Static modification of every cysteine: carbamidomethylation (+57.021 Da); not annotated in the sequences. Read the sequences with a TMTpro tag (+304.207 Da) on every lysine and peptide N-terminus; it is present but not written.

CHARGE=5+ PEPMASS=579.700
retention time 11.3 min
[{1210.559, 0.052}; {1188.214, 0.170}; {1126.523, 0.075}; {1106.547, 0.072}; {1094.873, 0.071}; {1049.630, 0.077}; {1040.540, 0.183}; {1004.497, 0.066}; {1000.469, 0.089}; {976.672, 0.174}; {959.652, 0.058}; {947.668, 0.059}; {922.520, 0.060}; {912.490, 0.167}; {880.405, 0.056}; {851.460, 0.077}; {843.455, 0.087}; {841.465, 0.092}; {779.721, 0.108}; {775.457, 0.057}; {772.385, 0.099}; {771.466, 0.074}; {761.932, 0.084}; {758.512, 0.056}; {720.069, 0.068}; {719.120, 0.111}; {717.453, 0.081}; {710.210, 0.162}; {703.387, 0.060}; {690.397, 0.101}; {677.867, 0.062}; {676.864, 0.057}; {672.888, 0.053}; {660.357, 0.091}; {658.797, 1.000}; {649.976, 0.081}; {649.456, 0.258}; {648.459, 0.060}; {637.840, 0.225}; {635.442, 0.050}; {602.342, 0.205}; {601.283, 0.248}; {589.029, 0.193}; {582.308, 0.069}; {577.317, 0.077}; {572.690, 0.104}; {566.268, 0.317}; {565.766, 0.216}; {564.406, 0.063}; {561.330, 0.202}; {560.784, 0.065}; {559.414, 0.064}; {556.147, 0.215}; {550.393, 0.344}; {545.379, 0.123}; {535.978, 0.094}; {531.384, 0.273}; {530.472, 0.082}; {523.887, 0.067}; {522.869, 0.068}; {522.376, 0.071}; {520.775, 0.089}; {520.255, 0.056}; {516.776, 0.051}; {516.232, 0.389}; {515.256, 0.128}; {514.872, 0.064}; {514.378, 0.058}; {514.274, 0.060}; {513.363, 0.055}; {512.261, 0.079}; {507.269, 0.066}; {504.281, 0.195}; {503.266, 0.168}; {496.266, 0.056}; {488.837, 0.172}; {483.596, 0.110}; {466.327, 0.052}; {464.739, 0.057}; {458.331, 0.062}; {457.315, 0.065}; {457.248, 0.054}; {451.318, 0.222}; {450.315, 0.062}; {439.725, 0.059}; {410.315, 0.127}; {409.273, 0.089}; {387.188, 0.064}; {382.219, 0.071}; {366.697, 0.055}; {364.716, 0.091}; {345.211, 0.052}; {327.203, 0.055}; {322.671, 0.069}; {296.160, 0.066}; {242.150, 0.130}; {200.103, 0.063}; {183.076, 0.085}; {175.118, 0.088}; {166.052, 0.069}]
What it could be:
- SN[+0.9840]HEEEVADLLAQIQASHITVER [98%]
Formula: C117[13C]7H201N33[15N]2O44; Bond coverage: 13 of 22; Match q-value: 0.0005; Protein: Neurofilament medium polypeptide (NEFM, P07197); Position in protein: 236-258; Organism: Homo sapiens; Residues whose order the peaks leave open: S1-N2, A12-Q13, A16-I19, T20-E22
What each peak is: 175.118 -> y1, 504.281 -> y4, 912.490 -> y8, 1040.540 -> y9, 520.775 -> y9 2+, 577.317 -> y10 2+, 676.864 -> y12 2+, 507.269 -> b2, 322.671 -> b3 2+, 387.188 -> b4 2+, 516.232 -> b6 2+, 565.766 -> b7 2+, 601.283 -> b8 2+, 658.797 -> b9 2+, 512.261 -> y9-NH3 2+

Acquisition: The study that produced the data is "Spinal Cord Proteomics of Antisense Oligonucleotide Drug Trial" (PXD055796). The sample was obtained from Homo sapiens. Conditions of this sample: run type: fraction series; material: spinal cord tissue; extract: high-pH reversed-phase peptide fraction; fraction: 58. Digest: trypsin. Instrument: Orbitrap Astral (fragmentation by HCD).